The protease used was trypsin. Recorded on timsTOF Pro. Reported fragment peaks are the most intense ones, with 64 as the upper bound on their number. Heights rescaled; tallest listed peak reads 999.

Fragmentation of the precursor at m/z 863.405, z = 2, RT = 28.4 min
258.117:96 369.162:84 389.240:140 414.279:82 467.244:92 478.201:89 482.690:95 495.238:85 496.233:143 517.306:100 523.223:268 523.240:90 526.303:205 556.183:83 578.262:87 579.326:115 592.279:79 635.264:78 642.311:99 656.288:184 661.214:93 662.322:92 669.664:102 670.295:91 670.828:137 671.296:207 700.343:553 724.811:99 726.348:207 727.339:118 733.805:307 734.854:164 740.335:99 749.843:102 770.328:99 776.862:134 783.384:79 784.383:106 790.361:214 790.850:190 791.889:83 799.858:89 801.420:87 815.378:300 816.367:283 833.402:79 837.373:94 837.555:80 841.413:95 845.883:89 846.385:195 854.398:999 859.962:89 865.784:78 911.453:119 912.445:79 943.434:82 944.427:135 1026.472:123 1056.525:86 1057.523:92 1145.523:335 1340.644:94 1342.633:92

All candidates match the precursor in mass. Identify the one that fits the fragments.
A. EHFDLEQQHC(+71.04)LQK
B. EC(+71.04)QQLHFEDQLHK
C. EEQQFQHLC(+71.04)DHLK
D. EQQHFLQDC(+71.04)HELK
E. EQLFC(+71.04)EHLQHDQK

D, peptide EQQHFLQDC(+71.04)HELK.

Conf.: 99%
Fragment ions: 389.240 y3 | 526.303 y4 | 700.343 y5 | 815.378 y6 | 943.434 y7 | 1056.525 y8 | 1340.644 y10 | 670.828 y10²⁺ | 734.854 y11²⁺ | 523.223 b4 | 670.295 b5 | 783.384 b6 | 911.453 b7 | 1026.472 b8 | 733.805 b11²⁺ | 790.361 b12²⁺ | 662.322 y10-NH3²⁺ | 726.348 y11-NH3²⁺ | 724.811 b11-H2O²⁺ | 854.398 precursor-H2O²⁺ | 556.183 int(DC(+71.04)HE) | 1057.523 y8 M+1